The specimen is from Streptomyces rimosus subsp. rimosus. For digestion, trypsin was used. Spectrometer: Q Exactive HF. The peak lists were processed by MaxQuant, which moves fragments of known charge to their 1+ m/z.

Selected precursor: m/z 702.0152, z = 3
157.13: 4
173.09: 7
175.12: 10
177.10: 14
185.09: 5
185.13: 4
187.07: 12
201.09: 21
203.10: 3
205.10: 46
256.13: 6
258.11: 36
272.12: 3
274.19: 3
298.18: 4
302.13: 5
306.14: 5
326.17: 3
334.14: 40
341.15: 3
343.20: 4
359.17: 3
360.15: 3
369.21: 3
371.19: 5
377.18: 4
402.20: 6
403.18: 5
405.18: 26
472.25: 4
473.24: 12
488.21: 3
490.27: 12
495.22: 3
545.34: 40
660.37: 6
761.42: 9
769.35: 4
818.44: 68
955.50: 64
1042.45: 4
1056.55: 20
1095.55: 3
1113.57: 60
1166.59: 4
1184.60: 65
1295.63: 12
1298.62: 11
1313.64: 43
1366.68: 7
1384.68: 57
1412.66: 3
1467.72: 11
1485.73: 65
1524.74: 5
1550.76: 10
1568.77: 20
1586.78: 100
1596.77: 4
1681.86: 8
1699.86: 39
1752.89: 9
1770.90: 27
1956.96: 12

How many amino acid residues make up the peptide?
Peptide length = 21 residues.

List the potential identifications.
  FGEALTTAEAGTHGTDTGIVR, 99%

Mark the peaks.
157.13 (AL-CO internal); 173.09 (TA internal); 175.12 (y1); 177.10 (a2); 185.09 (TT-H2O internal); 185.13 (AL internal); 187.07 (GE internal); 201.09 (EA internal); 203.10 (TT internal); 205.10 (b2); 258.11 (GEA internal); 272.12 (AEA internal); 274.19 (y2); 302.13 (TAE internal); 306.14 (a3); 334.14 (b3); 371.19 (GEAL internal); 377.18 (a4); 403.18 (TTAE internal); 405.18 (b4); 545.34 (y5); 660.37 (y6); 761.42 (y7); 818.44 (y8); 955.50 (y9); 1056.55 (y10); 1095.55 (y11-H2O); 1113.57 (y11); 1166.59 (y12-H2O); 1184.60 (y12); 1295.63 (y13-H2O); 1313.64 (y13); 1366.68 (y14-H2O); 1384.68 (y14); 1467.72 (y15-H2O); 1485.73 (y15); 1568.77 (y16-H2O); 1586.78 (y16); 1681.86 (y17-H2O); 1699.86 (y17); 1752.89 (y18-H2O); 1770.90 (y18); 1956.96 (y20)

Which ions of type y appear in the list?
y1, y2, y5, y6, y7, y8, y9, y10, y11, y12, y13, y14, y15, y16, y17, y18 and y20.